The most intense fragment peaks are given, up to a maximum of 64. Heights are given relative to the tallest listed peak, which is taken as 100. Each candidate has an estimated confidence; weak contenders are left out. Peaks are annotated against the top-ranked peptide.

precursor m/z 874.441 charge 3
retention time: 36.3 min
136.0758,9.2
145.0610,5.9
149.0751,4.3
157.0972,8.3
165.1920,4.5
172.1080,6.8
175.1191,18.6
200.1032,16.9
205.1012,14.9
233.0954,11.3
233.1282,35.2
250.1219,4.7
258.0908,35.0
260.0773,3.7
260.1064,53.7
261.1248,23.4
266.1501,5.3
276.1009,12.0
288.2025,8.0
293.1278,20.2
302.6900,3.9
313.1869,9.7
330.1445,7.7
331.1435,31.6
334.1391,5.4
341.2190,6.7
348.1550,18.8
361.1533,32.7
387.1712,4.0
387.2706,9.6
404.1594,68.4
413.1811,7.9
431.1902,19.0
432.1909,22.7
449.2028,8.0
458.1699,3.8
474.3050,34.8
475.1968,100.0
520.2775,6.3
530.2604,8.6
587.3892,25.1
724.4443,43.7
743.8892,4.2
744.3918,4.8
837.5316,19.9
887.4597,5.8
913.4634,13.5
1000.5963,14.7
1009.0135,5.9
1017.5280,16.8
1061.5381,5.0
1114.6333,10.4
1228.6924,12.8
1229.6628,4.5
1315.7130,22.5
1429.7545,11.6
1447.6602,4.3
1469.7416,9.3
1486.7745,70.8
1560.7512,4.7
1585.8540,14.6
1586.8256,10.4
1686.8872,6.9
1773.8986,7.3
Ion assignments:
175.12  y1
288.20  y2
387.27  y3
474.31  y4
587.39  y5
724.44  y6
837.53  y7
1000.60  y8
1114.63  y9
1228.69  y10
1315.71  y11
1429.75  y12
1486.77  y13
743.89  y13²⁺
1585.85  y14
1686.89  y15
1773.90  y16
887.46  y16²⁺
1017.53  y18²⁺
145.06  b1
276.10  b2
404.16  b3
475.20  b4
1469.74  y13-NH3
1009.01  y18-NH3²⁺
258.09  b2-H2O
458.17  b4-NH3
157.10  VG internal
172.11  QA-CO internal
200.10  QA internal
233.13  PY-CO internal
260.11  MQ internal
261.12  PY internal
313.19  QAL internal
330.14  PYS-H2O internal
331.14  MQA internal
348.16  PYS internal
449.20  PYST internal
136.08  imm(Y)
744.39  y13²⁺ isotope
Plausible peptides: {"(+43.01)-TMQALPYSTVGNSNNYLHLSVLR": "probable, 90%"}
Elemental formula: C114H181N33O36S
Bonds covered: 21 of 22
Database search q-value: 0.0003
Protein: Complement C3 (C3, P01024)
Position in protein: 440-462
Taxon: Homo sapiens
Precursor neutral mass: 2620.301 Da

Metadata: The sample was sourced from Homo sapiens. Conditions of this sample: material: serum; clinical group: HLA-conferred type 1 diabetes risk; time: time of delivery. Proteins were cut into peptides with trypsin. The spectra come from Q Exactive HF, and fragmentation was by HCD.